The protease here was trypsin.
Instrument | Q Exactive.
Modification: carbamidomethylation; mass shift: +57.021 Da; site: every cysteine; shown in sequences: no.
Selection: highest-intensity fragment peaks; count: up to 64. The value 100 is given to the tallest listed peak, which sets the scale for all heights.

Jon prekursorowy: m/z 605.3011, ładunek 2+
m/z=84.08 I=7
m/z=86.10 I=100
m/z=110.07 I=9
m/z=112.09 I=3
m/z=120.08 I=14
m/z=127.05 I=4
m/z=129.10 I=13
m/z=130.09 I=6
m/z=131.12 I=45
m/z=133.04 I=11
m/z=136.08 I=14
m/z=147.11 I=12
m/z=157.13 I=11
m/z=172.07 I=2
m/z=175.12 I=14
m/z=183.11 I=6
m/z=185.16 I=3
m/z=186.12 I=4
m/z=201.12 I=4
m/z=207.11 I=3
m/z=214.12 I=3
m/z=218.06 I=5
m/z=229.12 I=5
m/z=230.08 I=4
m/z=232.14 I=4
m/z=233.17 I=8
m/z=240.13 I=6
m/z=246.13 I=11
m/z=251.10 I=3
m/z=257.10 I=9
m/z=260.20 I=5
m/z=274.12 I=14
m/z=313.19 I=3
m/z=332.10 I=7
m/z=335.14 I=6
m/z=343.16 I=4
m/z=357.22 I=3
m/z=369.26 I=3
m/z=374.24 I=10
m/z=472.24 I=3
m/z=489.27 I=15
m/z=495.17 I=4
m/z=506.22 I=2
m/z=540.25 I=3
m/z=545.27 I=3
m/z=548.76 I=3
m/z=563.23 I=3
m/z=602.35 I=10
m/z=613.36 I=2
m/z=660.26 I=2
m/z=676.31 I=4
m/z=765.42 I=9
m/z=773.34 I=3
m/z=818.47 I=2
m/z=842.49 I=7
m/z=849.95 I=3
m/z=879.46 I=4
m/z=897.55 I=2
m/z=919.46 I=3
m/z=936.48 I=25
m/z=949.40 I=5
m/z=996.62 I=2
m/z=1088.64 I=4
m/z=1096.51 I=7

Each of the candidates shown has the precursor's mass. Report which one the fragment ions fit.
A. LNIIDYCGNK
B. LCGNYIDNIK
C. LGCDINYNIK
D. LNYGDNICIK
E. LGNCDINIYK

LCGNYIDNIK (B).

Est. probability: 99%
Matched peaks: 84.08 = imm(K-NH3) | 86.10 = imm(L/I) | 129.10 = y1-H2O | 130.09 = y1-NH3 | 133.04 = imm(C(cam)) | 136.08 = imm(Y) | 147.11 = y1 | 172.07 = internal-GN | 201.12 = internal-ID-CO | 218.06 = internal-CG | 229.12 = internal-ID | 230.08 = internal-DN | 246.13 = a2 | 260.20 = y2 | 274.12 = b2 | 332.10 = internal-CGN | 335.14 = internal-GNY | 343.16 = internal-IDN | 357.22 = y3-NH3 | 374.24 = y3 | 472.24 = y4-NH3 | 489.27 = y4 | 495.17 = internal-CGNY | 506.22 = internal-NYID | 540.25 = y9-NH3++ | 548.76 = y9++ | 602.35 = y5 | 765.42 = y6 | 879.46 = y7 | 919.46 = y8-NH3 | 936.48 = y8 | 1096.51 = y9